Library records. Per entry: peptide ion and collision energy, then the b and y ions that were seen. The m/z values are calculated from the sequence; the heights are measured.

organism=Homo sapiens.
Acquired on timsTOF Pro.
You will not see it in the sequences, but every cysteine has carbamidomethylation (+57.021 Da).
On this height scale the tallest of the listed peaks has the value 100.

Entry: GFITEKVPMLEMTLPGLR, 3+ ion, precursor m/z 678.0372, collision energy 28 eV
555.361 [100%] y5
775.435 [100%] b7
1245.655 [96%] b11
1003.528 [90%] b9
548.271 [80%] b5
656.409 [73%] y6
558.810 [69%] b10^2
345.224 [67%] y3
1257.669 [57%] y11
1116.612 [51%] b10
442.277 [18%] y4

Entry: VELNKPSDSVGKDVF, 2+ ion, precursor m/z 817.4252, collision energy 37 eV
342.202 [100%] b3
953.457 [100%] y9
1369.696 [59%] b13
1050.510 [58%] y10
681.393 [56%] b6
1069.552 [36%] b10
1178.605 [34%] y11
883.452 [22%] b8

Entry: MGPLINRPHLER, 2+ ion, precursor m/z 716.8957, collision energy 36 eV
399.206 [100%] b4
512.290 [70%] b5
651.357 [50%] y5
782.434 [31%] b7
1258.672 [31%] b11

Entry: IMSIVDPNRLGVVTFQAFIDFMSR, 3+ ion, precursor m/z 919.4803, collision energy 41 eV
659.343 [100%] b6
1156.596 [100%] y20^2
1107.062 [83%] y19^2
1049.549 [64%] y18^2
1196.646 [63%] b11
1394.782 [58%] b13
631.305 [56%] y10^2
655.287 [51%] y5
986.476 [41%] y8
915.439 [37%] y7
1256.655 [34%] y22^2
768.371 [15%] y6

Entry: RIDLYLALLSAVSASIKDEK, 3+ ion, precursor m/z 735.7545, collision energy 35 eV
579.848 [100%] b10^2
845.488 [83%] b7
276.155 [71%] y2
536.332 [66%] b9^2
439.235 [63%] y8^2
790.430 [63%] y7
391.182 [51%] y3
423.248 [48%] b7^2
395.719 [47%] y7^2
479.790 [44%] b8^2
958.572 [43%] b8
1229.725 [43%] b11
624.346 [43%] y12^2
519.277 [40%] y4
1328.794 [40%] b12
498.303 [37%] b4
774.451 [32%] b6
1047.568 [27%] y10
1247.684 [26%] y12
1134.600 [24%] y11
1573.895 [23%] b15
719.393 [22%] y6
976.531 [22%] y9
632.361 [21%] y5
1071.656 [17%] b9
877.463 [8%] y8
661.367 [8%] b5

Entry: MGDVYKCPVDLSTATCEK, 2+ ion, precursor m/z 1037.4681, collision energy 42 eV
854.354 [100%] b7
537.234 [90%] y4
909.435 [86%] y8
1380.613 [56%] y12
1220.583 [54%] y11
1537.703 [52%] b14
1050.475 [40%] b9
566.228 [20%] b5
1638.750 [18%] b15

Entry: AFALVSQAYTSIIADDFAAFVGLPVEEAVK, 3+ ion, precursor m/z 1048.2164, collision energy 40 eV
219.113 [100%] b2
520.803 [82%] y10^2
941.530 [82%] y9
771.425 [65%] y7
403.234 [60%] b4
290.150 [56%] b3
502.302 [56%] b5
889.454 [56%] y17^2
589.334 [54%] b6
788.430 [52%] b8
1040.599 [49%] y10
1178.110 [49%] y22^2
884.509 [46%] y8
951.493 [40%] b9
1052.541 [40%] b10
1436.778 [39%] b14
945.996 [37%] y18^2
575.304 [33%] y5
1370.708 [33%] y26^2
1187.667 [32%] y11
594.337 [27%] y11^2
1551.805 [25%] b15
1258.704 [23%] y12
1252.657 [22%] b12
1666.832 [22%] b16
717.393 [19%] b7
1046.054 [19%] y20^2
446.261 [18%] y4
796.422 [18%] y15^2
1139.573 [10%] b11
1329.741 [9%] y13
1365.741 [9%] b13

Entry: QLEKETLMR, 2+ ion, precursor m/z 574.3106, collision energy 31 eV
649.334 [100%] y5
520.291 [98%] y4
371.193 [73%] b3
1019.555 [73%] y8
973.502 [69%] b8
306.159 [53%] y2
777.429 [53%] y6
906.471 [53%] y7
419.243 [48%] y3

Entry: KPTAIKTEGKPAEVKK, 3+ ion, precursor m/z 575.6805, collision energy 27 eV
750.443 [100%] y14^2
576.343 [91%] b11^2
527.816 [66%] b10^2
798.970 [66%] y15^2
1086.615 [60%] y10
671.409 [59%] y6
574.356 [31%] y5
1214.710 [28%] y11

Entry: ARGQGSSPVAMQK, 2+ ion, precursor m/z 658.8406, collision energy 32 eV
1089.536 [100%] y11
644.311 [89%] b7
911.469 [85%] b10
1042.510 [70%] b11
840.432 [65%] b9
413.226 [54%] b4
477.249 [44%] y4
1170.568 [44%] b12
406.212 [20%] y3